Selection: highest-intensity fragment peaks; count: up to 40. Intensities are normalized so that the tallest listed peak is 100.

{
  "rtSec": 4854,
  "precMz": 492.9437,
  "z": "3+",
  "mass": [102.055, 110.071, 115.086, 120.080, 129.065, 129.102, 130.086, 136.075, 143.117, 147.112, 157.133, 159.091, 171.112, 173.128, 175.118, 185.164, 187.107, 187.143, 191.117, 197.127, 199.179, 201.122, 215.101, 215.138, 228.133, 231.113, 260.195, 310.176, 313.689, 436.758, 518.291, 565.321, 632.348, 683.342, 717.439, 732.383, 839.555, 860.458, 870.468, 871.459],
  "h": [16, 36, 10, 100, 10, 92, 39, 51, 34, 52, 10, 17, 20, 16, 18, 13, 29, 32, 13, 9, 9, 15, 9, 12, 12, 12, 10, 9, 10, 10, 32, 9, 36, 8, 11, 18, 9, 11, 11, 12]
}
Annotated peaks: y1 (147.112), y2 (260.195), y6 (518.291), y8 (732.383), b6 (632.348), b8 (860.458), y1-H2O (129.102), y1-NH3 (130.086), Imm-F (120.080)
Putative IDs:
1) TRIGFGIDVGGSGIK, 90%
Elemental formula: C65H109N19O20; Precursor error: -0.2 ppm; Bond coverage: 6 of 14; Precursor neutral mass: 1475.809 Da; Residues the ladder does not order: T1-G6, G10-G13

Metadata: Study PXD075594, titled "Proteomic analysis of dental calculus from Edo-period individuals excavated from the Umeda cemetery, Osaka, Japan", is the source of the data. Conditions of this sample: organism: Homo sapiens; material: dental calculus (archaeological). The enzyme used for digestion was trypsin. Fragmentation: HCD; instrument: Q Exactive Plus.